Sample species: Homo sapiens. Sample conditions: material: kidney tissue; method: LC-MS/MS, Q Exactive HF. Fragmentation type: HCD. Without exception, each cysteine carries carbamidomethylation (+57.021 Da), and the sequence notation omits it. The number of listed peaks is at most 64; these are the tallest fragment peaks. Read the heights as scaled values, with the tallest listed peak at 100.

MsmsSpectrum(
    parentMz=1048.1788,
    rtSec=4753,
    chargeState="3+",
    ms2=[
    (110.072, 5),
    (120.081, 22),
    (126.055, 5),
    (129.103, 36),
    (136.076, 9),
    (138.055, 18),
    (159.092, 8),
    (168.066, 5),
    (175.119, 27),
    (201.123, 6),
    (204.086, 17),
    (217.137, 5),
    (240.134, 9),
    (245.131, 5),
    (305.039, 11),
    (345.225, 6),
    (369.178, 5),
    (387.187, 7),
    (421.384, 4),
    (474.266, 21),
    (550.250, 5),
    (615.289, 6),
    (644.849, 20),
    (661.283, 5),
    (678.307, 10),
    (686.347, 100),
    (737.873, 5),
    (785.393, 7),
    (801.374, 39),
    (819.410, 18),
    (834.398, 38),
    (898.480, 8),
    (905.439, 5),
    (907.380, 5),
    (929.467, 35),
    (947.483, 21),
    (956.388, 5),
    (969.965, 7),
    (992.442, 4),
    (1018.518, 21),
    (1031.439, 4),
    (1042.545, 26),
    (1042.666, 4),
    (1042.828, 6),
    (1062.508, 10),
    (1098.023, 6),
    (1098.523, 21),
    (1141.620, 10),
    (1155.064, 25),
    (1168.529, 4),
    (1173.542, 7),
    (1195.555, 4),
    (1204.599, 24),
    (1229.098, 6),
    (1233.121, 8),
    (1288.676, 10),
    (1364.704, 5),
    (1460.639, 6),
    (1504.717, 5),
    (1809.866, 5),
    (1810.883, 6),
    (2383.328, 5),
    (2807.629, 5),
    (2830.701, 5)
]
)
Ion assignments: 686.35 y6, 801.37 y7, 834.40 b7, 929.47 y8, 175.12 y1, 1042.55 y9, 1204.60 b10, 120.08 F immonium, 1018.52 b9, 474.27 y4, 1098.52 b19-NH3^2, 947.48 b8, 644.85 y11^2, 819.41 y14^2, 678.31 b5, 1141.62 y10, 1062.51 y18^2, 1288.68 y11, 240.13 b2-H2O, 136.08 Y immonium, 159.09 W immonium, 387.19 b3, 1810.88 y16 13C, 1098.02 y19^2, 345.23 y3, 737.87 y13^2, 661.28 b5-NH3, 1809.87 y16, 1504.72 b13, 369.18 b3-H2O, 550.25 b4, 905.44 y16^2, 992.44 b17-NH3^2
ID: KEEYQGVIAWQGDYGEFVIKDPDEVAR picked at isotope +1
Confidence in the match: strong, 90%
Other candidates: none in contention
Mods: none | Share of listed intensity explained: 69% | Cleavages seen: 19 of 26 | Measured neutral mass: 3141.515 Da (M+1 peak) | Stretches of unproven order: K1-E3, G6-V7, G12-D13, G15-E16, P22-D23, V25-A26